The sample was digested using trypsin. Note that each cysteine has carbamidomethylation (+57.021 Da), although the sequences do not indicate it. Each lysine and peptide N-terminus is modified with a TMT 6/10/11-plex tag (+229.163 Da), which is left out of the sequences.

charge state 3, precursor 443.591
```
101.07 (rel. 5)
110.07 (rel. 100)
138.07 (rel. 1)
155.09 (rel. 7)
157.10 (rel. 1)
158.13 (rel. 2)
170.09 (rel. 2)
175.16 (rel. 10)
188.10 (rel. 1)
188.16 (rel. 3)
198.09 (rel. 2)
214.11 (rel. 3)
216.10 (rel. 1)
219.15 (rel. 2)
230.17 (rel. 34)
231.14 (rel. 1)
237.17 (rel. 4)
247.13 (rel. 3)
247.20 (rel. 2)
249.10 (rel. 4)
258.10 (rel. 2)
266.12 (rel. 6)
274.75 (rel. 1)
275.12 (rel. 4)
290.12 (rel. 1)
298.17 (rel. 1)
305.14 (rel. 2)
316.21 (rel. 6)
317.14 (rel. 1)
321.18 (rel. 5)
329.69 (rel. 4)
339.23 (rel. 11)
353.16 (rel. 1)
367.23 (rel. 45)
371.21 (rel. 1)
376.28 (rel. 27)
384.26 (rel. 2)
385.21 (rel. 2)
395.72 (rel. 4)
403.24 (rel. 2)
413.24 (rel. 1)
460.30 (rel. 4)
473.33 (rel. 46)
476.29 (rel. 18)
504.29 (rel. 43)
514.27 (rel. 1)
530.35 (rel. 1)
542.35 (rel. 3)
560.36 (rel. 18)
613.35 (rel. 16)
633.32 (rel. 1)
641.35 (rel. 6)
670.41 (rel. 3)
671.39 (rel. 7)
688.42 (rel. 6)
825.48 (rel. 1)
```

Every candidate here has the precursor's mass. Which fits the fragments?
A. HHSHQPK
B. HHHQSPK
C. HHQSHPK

B = HHHQSPK. The counts of b and y ions that match are 7 for A, 12 for B and 7 for C.

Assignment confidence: 99%
Labelled peaks: 376.28 y1+, 473.33 y2+, 237.17 y2++, 560.36 y3+, 688.42 y4+, 825.48 y5+, 413.24 y5++, 367.23 b1+, 504.29 b2+, 641.35 b3+, 321.18 b3++, 385.21 b4++, 542.35 y3-H2O+, 670.41 y4-H2O+, 671.39 y4-NH3+, 339.23 a1+, 476.29 a2+, 613.35 a3+, 188.10 int(QS-CO), 198.09 int(QS-H2O), 216.10 int(QS), 247.13 int(HH-CO), 266.12 int(HQ), 275.12 int(HH), 353.16 int(HQS), 101.07 imm(Q), 110.07 imm(H), 230.17 tag ion